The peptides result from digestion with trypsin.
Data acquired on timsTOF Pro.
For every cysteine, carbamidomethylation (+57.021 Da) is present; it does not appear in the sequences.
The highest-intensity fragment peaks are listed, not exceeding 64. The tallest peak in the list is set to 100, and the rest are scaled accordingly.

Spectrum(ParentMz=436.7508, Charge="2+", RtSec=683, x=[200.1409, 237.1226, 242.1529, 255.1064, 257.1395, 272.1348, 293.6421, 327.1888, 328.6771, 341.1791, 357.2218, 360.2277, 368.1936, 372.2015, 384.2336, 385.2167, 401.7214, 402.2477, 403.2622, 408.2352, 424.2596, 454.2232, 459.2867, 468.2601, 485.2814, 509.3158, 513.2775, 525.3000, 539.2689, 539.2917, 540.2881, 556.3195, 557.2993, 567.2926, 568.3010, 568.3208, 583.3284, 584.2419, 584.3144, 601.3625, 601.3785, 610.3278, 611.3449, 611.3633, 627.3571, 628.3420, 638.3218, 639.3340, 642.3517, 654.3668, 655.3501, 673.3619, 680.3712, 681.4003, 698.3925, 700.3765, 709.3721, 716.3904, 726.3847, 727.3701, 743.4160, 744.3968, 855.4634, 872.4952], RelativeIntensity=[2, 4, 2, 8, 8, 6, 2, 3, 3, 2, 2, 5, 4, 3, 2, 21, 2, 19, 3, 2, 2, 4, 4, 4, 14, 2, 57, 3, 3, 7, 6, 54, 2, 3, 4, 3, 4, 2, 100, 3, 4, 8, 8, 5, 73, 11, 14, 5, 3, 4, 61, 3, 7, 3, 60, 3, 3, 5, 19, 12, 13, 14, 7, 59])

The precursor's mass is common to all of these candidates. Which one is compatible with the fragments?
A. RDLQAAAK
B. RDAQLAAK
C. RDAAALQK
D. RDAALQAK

Answer: A
The b and y ion matches total 10 for A, 6 for B, 5 for C and 6 for D.

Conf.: very strong
Labelled peaks: 584.3144 [b5+]; 627.3571 [a6+]; 655.3501 [b6+]; 698.3925 [y7-H2O+]; 872.4952 [prec+]; 513.2775 [b4+]; 556.3195 [a5+]; 385.2167 [b3+]; 726.3847 [b7+]; 638.3218 [b6-NH3+]; 485.2814 [a4+]; 255.1064 [b2-NH3+]; 257.1395 [b4++]; 272.1348 [b2+]; 716.3904 [y7+]; 360.2277 [y4+]; 368.1936 [b3-NH3+]; 601.3625 [y6+]; 567.2926 [b5-NH3+]; 709.3721 [b7-NH3+]; 357.2218 [a3+]